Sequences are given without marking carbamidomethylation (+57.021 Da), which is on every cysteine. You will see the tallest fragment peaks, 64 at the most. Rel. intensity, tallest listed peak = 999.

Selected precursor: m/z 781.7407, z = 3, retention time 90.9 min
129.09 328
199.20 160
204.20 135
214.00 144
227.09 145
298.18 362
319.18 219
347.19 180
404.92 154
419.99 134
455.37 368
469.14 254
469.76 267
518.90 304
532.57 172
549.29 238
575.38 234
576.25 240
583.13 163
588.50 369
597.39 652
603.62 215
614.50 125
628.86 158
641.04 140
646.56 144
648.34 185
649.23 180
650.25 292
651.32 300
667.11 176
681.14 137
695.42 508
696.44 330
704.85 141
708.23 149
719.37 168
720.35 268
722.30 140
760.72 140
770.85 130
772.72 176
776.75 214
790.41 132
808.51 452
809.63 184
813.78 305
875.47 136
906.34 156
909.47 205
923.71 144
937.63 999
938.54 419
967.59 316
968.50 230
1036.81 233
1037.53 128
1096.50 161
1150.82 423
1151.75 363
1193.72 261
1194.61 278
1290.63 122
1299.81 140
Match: NDRLPVIEVNPETFAVMVDGK
Confidence in the match: 0.99
PTMs: none
Formula: C103H167N27O33S
Theoretical neutral mass: 2342.1940 Da
Error: +2.7 ppm
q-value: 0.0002
Source protein: Urease subunit alpha (ureC, A0A2N9AVL5)
Position in protein: 533-553
Neutral mass: 2342.200 Da
Residues whose order the peaks leave open: N1-V6, T13-F14, M17-V18, G20-K21
Annotated peaks:
129.09 328 y1-H2O
199.20 160 none
204.20 135 y2
214.00 144 none
227.09 145 none
298.18 362 none
319.18 219 y3
347.19 180 none
404.92 154 b7²⁺
419.99 134 none
455.37 368 none
469.14 254 none
469.76 267 none
518.90 304 b9²⁺
532.57 172 none
549.29 238 y5
575.38 234 none
576.25 240 b10²⁺
583.13 163 none
588.50 369 y11-H2O²⁺
597.39 652 y11²⁺
603.62 215 none
614.50 125 none
628.86 158 none
641.04 140 none
646.56 144 none
648.34 185 y6
649.23 180 none
650.25 292 none
651.32 300 none
667.11 176 none
681.14 137 none
695.42 508 b6
696.44 330 none
704.85 141 none
708.23 149 none
719.37 168 y7
720.35 268 none
722.30 140 none
760.72 140 none
770.85 130 none
772.72 176 none
776.75 214 none
790.41 132 none
808.51 452 b7
809.63 184 b7 isotope
813.78 305 none
875.47 136 none
906.34 156 none
909.47 205 none
923.71 144 none
937.63 999 b8
938.54 419 b8 isotope
967.59 316 y9
968.50 230 y9 isotope
1036.81 233 b9
1037.53 128 none
1096.50 161 y10
1150.82 423 b10
1151.75 363 b10 isotope
1193.72 261 y11
1194.61 278 none
1290.63 122 none
1299.81 140 none

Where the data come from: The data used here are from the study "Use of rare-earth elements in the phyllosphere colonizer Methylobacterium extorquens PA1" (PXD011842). Species sampled: Methylorubrum extorquens PA1. Conditions of this sample: strain: PA1; material: bacterial cells. The digesting enzyme was trypsin. These are HCD spectra acquired on Orbitrap Fusion. The fragment scans are low resolution (about ±0.5 m/z).